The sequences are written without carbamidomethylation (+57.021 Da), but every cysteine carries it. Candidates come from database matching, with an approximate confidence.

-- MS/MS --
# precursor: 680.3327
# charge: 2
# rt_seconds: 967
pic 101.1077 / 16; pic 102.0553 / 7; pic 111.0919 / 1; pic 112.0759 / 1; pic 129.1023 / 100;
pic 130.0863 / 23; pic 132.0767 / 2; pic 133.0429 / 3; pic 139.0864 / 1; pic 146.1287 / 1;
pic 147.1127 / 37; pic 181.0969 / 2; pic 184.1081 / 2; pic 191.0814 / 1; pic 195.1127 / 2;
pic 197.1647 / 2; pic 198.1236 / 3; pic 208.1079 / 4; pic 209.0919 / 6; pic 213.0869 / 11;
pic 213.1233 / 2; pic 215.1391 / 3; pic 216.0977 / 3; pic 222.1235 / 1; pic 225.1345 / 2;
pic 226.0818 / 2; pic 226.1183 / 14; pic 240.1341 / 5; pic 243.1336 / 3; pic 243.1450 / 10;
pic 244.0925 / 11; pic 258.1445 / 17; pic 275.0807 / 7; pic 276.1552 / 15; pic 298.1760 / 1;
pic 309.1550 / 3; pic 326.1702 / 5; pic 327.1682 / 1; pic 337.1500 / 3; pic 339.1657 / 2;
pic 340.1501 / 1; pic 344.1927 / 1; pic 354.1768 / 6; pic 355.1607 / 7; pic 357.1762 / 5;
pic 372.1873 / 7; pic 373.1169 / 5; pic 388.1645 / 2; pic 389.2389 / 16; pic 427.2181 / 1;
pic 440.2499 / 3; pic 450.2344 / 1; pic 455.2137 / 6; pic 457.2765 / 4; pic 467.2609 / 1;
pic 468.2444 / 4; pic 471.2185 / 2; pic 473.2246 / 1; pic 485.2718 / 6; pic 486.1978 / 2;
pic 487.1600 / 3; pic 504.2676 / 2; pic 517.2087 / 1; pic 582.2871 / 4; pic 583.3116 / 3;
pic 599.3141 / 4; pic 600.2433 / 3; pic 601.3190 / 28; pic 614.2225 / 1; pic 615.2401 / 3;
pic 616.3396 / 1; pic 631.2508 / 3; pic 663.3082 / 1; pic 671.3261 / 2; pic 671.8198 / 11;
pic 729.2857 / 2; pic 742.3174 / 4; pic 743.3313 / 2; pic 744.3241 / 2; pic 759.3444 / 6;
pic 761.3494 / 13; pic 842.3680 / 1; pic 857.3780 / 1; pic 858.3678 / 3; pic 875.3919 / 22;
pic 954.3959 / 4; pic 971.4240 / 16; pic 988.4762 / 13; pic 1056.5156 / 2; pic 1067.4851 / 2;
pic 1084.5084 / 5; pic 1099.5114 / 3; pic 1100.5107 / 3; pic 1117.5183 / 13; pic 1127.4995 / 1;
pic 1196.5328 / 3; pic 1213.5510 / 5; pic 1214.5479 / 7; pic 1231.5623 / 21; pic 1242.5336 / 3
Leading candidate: KNEINCPDLEK 99%
Modified residues: only the fixed ones
Monoisotopic mass: 1358.6500 Da
Matched intensity: 88%
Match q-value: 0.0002
From protein: Chorismate synthase (aroC, A3DDD8)
Protein positions: 198-208
Measured neutral mass: 1358.651 Da
Stretches of unproven order: none
Peak identities:
a1 101.1077
imm E 102.0553
y1-H2O 129.1023
y1-NH3 130.0863
imm C(cam) 133.0429
y1 147.1127
int. PD 213.0869
int. EI-CO 215.1391
int. NE-CO 216.0977
b2-H2O 225.1345
int. NE-H2O 226.0818
b2-NH3 226.1183
int. EI 243.1336
b2 243.1450
int. NE 244.0925
y2-H2O 258.1445
int. NC 275.0807
y2 276.1552
int. PDL 326.1702
int. NEI-H2O 339.1657
a3 344.1927
b3-H2O 354.1768
b3-NH3 355.1607
int. NEI 357.1762
b3 372.1873
int. CPD 373.1169
int. INC 388.1645
y3 389.2389
int. PDLE 455.2137
a4 457.2765
b4-H2O 467.2609
b4-NH3 468.2444
int. NEIN 471.2185
b4 485.2718
int. CPDL 486.1978
int. NCPD 487.1600
y4 504.2676
int. EINC 517.2087
b5-NH3 582.2871
y5-H2O 583.3116
b5 599.3141
y5 601.3190
p-H2O++ 671.3261
p-NH3++ 671.8198
b6-NH3 742.3174
y6-NH3 744.3241
b6 759.3444
y6 761.3494
y7-H2O 857.3780
y7-NH3 858.3678
y7 875.3919
b8-NH3 954.3959
b8 971.4240
y8 988.4762
a9 1056.5156
b9-NH3 1067.4851
b9 1084.5084
y9-H2O 1099.5114
y9-H2O iso1 1100.5107
y9 1117.5183
b10-NH3 1196.5328
b10 1213.5510
b10 iso1 1214.5479
y10 1231.5623

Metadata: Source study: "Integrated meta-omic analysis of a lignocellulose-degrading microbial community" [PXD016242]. Sample details: organism: SEM1b microbial consortium (Ruminiclostridium thermocellum, Coprothermobacter proteolyticus, Methanothermobacter thermautotrophicus and others); material: cells from culture; medium: spruce cellulose medium; time: 23 h. Proteolysis: trypsin. The mass spectrometer used was Q Exactive, with HCD as the fragmentation method.